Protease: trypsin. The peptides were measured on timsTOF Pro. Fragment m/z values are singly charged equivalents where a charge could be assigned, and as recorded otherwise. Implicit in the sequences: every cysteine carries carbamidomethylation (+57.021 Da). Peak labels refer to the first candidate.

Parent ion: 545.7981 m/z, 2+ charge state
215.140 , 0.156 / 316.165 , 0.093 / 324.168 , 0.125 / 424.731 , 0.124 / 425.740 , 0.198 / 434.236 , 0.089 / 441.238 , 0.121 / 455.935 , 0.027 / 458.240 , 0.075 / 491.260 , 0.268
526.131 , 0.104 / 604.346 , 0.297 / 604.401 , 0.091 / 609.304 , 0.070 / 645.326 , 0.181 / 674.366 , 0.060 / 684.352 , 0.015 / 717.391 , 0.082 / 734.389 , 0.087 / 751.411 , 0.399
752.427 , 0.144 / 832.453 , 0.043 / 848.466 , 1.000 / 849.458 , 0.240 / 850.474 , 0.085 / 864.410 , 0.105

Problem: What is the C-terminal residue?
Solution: Lysine [K].

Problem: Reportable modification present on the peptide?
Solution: None.

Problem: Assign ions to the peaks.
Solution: y3+ +TWK 434.236, y4+ +G 491.260, y5+ +L 604.346, y6+ +F 751.411, y7+ +P 848.466, y7++ 424.731, y2-NH3+ 316.165, y6-NH3+ 734.389, a2+ 215.140, internal LGTW 458.240

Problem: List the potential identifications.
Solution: IEPFLGTWK - firm

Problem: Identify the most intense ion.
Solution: m/z 848.466 represents y7+, namely the last 7 residues (PFLGTWK), charge 1+.